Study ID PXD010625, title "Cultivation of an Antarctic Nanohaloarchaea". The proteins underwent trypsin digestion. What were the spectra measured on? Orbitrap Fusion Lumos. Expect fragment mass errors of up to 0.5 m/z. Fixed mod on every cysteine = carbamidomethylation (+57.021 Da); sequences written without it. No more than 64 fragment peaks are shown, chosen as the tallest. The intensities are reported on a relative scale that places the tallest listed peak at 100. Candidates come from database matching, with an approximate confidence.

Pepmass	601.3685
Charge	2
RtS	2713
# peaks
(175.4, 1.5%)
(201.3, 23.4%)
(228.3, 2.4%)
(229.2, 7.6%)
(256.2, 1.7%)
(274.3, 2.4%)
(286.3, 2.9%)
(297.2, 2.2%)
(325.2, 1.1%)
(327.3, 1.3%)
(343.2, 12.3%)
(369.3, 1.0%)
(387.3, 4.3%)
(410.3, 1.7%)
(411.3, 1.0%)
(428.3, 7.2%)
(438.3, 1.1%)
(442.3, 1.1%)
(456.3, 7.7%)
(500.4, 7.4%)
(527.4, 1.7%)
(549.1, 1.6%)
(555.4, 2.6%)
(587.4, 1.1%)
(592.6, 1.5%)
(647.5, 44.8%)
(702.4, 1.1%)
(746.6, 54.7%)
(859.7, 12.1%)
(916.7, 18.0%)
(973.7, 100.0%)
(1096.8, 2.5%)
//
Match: DLGGLVFLIVR
Assignment confidence: 0.99
PTMs: none
Chemical formula: C57H96N14O14
Theoretical neutral mass: 1200.7230 Da
Observed mass: 1200.722 Da
Peak annotations:
- 973.7: y9
- 746.6: y6
- 647.5: y5
- 201.3: a2
- 916.7: y8
- 343.2: b4
- 859.7: y7
- 456.3: b5
- 229.2: b2
- 500.4: y4
- 428.3: a5
- 387.3: y3
- 286.3: b3
- 555.4: b6
- 274.3: y2
- 438.3: b5-H2O
- 702.4: b7
- 325.2: b4-H2O